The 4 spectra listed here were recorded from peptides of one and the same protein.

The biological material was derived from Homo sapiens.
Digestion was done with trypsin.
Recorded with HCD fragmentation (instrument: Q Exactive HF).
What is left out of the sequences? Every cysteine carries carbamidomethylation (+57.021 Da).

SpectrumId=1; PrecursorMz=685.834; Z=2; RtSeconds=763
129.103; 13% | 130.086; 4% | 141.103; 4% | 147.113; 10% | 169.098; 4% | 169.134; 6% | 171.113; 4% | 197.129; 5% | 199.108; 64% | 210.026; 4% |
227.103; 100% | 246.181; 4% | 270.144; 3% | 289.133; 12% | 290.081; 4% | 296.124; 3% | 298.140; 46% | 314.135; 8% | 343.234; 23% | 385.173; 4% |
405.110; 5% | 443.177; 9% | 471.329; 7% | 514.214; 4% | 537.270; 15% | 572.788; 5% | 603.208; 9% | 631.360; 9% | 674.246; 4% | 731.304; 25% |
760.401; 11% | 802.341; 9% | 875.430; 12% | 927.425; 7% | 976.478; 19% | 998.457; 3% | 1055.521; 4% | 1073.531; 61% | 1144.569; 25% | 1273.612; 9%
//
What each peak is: 147.113 = y1 +K, 246.181 = y2 +V, 343.234 = y3 +P, 471.329 = y4 +K, 631.360 = y5 +C, 760.401 = y6 +E, 875.430 = y7 +D, 976.478 = y8 +T, 1073.531 = y9 +P, 537.270 = y9^2, 1144.569 = y10 +A, 572.788 = y10^2, 1273.612 = y11 +E, 227.103 = b2 +PE, 298.140 = b3 +A, 129.103 = y1-18, 130.086 = y1-17, 1055.521 = y9-18, 199.108 = a2, 270.144 = a3, 141.103 = internal AP-28, 169.098 = internal AP, 169.134 = internal PV-28, 197.129 = internal PV, 289.133 = internal CK, 290.081 = internal EC, 296.124 = internal PTD-18, 314.135 = internal PTD, 385.173 = internal APTD, 405.110 = internal DEC, 443.177 = internal PTDE, 603.208 = internal PTDEC, 731.304 = internal PTDECK
Possible peptides:
- PEAPTDECKPVK [99%]

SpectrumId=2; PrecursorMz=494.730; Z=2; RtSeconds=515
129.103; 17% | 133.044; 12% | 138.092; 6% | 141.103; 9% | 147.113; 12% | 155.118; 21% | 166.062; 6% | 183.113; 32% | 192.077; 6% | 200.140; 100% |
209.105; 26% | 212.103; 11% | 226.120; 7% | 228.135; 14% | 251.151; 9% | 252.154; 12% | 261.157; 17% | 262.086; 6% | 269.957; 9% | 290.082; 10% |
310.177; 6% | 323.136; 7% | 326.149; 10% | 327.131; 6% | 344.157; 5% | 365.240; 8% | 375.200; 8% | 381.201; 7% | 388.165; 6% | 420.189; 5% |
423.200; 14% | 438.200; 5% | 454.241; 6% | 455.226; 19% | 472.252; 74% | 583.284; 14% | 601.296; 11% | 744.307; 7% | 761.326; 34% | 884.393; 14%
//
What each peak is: 147.113 = y1 +K, 261.157 = y2 +N, 375.200 = y3 +N, 472.252 = y4 +P, 601.296 = y5 +E, 761.326 = y6 +C, 228.135 = b2 +NL, 388.165 = b3 +C, 129.103 = y1-18, 454.241 = y4-18, 455.226 = y4-17, 583.284 = y5-18, 744.307 = y6-17, 200.140 = a2, 212.103 = internal PN, 262.086 = internal CE-28, 290.082 = internal CE, 326.149 = internal PNN, 133.044 = imm. C(cam)
Possible peptides:
- NLCEPNNK [99%]

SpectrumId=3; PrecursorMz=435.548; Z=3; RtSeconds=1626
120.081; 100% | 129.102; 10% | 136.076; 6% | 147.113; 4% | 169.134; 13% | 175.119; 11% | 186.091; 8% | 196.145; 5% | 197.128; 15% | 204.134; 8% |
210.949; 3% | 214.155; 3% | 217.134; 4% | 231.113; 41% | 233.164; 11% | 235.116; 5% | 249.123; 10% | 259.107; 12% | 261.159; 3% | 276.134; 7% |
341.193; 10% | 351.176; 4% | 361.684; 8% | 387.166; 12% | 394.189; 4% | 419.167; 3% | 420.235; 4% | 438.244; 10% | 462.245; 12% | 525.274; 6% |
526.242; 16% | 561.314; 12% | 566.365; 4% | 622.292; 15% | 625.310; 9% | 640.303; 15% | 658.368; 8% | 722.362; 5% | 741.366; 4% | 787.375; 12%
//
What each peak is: 147.113 = y1 +K, 204.134 = y2 +G, 341.193 = y3 +H, 438.244 = y4 +P, 525.274 = y5 +S, 640.303 = y6 +S[Formyl], 787.375 = y7 +F, 394.189 = y7^2, 129.102 = y1-18, 420.235 = y4-18, 622.292 = y6-18, 259.107 = b2-18, 387.166 = b3-18, 249.123 = a2, 233.164 = internal LF-28, 235.116 = internal PH, 261.159 = internal LF, 276.134 = internal FQ, 120.081 = imm. F
Possible peptides:
- EFQLFS[Formyl]SPHGK [85%]

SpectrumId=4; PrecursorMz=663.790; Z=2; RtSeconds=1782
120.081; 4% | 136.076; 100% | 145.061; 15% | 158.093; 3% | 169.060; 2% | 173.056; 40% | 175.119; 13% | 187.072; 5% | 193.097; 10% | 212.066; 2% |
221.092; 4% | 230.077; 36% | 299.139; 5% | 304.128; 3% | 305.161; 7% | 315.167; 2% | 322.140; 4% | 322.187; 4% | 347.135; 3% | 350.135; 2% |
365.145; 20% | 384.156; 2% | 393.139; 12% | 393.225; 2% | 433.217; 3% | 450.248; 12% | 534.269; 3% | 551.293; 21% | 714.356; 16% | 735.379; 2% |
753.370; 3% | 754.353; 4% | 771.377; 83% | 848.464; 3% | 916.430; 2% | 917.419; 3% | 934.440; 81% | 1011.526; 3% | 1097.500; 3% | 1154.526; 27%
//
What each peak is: 175.119 = y1 +R, 322.187 = y2 +F, 393.225 = y3 +A, 450.248 = y4 +G, 551.293 = y5 +T, 714.356 = y6 +Y, 771.377 = y7 +G, 934.440 = y8 +Y, 1097.500 = y9 +Y, 1154.526 = y10 +G, 173.056 = b1 +[Carbamyl]-E, 230.077 = b2 +G, 393.139 = b3 +Y, 158.093 = y1-17, 305.161 = y2-17, 433.217 = y4-17, 534.269 = y5-17, 753.370 = y7-18, 754.353 = y7-17, 916.430 = y8-18, 917.419 = y8-17, 212.066 = b2-18, 145.061 = a1, 365.145 = a3, 193.097 = internal GY-28, 221.092 = internal GY, 304.128 = internal GYT-18, 322.140 = internal GYT, 384.156 = internal GYY, 120.081 = imm. F, 136.076 = imm. Y
Possible peptides:
- [Carbamyl]-EGYYGYTGAFR [90%]

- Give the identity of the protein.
  Serotransferrin (TF, P02787).

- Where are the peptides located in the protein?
  EFQLFSSPHGK (300-310), PEAPTDECKPVK (351-362), NLCEPNNK (523-530), EGYYGYTGAFR (531-541).

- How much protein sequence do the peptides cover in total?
  Covered: 42 of 698 residues = 6%.